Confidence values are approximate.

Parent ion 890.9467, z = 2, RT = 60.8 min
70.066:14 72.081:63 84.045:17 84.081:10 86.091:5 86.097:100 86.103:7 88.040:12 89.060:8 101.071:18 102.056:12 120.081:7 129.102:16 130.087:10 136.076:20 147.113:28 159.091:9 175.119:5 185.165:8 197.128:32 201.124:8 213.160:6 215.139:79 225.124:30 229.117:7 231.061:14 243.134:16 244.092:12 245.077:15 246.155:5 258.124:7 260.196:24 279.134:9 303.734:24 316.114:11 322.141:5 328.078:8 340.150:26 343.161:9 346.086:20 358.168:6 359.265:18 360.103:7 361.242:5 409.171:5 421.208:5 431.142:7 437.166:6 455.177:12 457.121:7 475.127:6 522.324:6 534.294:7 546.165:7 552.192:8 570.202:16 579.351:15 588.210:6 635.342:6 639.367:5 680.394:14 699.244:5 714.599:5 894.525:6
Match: ELDDDEAVTLTGYVLK (confidence 99%)
Chemical formula: C78H125N17O30; Mass error: +0.6 ppm; Backbone bonds with an ion: 9 of 15; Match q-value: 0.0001; Order not shown by the fragments: E1-L2, E6-V8, T9-L10
Identified fragments: imm(V) = 72.081; imm(E-H2O) = 84.045; imm(K-NH3) = 84.081; imm(L/I) = 86.097; imm(D) = 88.040; a1 = 102.056; y1-H2O = 129.102; y1-NH3 = 130.087; imm(Y) = 136.076; y1 = 147.113; internal-VL-CO = 185.165; internal-VT = 201.124; internal-VL = 213.160; a2 = 215.139; b2-H2O = 225.124; internal-LD = 229.117; internal-DD = 231.061; b2 = 243.134; internal-DE = 245.077; y2 = 260.196; internal-DEA = 316.114; internal-TGY = 322.141; b3-H2O = 340.150; internal-DDD = 346.086; y3 = 359.265; internal-DDE = 360.103; internal-TGYV = 421.208; internal-DDEA = 431.142; b4-H2O = 455.177; internal-DDDE = 475.127; y4 = 522.324; b5-H2O = 570.202; y5 = 579.351; b5 = 588.210; y6 = 680.394; b6-H2O = 699.244; y8 = 894.525

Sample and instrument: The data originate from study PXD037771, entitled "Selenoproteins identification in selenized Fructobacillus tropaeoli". Sample: Fructobacillus tropaeoli. Sample details: strain: CRL 2034; material: cell-free extract; medium: MRSf; time: 24 h growth; extract: size-exclusion chromatography selenium peak fraction, trypsin digest. For digestion, trypsin was used. Instrument: Q Exactive HF (fragmentation by HCD).